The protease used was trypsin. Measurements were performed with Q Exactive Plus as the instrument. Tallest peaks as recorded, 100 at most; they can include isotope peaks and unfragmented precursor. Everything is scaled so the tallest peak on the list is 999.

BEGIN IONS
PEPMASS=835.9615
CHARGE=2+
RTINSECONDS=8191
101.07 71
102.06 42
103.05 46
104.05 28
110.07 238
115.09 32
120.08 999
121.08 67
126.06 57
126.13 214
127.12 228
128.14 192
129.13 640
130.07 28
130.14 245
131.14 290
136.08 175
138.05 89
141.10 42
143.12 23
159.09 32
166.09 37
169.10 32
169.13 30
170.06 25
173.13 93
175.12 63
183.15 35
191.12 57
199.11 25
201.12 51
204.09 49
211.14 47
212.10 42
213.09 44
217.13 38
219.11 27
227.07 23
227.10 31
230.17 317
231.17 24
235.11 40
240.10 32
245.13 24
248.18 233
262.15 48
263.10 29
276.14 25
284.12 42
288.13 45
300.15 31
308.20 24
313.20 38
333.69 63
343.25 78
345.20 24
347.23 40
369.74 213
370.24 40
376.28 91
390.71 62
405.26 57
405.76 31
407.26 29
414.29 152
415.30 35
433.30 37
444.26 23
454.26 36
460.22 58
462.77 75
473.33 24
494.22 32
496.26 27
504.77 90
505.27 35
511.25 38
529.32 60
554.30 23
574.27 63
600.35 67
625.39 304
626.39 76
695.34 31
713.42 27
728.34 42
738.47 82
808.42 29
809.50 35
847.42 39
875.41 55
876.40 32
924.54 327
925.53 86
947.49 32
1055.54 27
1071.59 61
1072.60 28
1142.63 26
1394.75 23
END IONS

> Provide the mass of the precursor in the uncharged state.
1669.908 Da. Working: subtract the proton mass 1.00728 from the m/z, then multiply by 2.

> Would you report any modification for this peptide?
Yes, namely a TMT 6/10/11-plex tag on the N-terminus.

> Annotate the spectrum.
imm(F) (120.08) | imm(F) iso1 (121.08) | reporter (126.13) | reporter (127.12) | reporter (128.14) | reporter (129.13) | reporter (130.14) | reporter (131.14) | imm(Y) (136.08) | tag ion (230.17) | tag ion iso1 (231.17) | internal LAD (300.15) | b1 (343.25) | b2 (414.29) | b2 iso1 (415.30) | y4-H2O (511.25) | b4 (625.39) | b4 iso1 (626.39) | b5 (738.47) | b6 (809.50) | b7 (924.54) | b7 iso1 (925.53) | b8 (1071.59) | b8 iso1 (1072.60) | b9 (1142.63)

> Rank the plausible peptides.
[TMT6plex]-IAPNLADFAFSLY - high

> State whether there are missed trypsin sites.
None.

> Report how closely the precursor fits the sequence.
The calculated value is m/z 835.9532, and the resulting error is +9.9 ppm.

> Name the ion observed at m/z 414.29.
The signal at m/z 414.29 corresponds to b2, namely the first 2 residues (IA), charge 1+.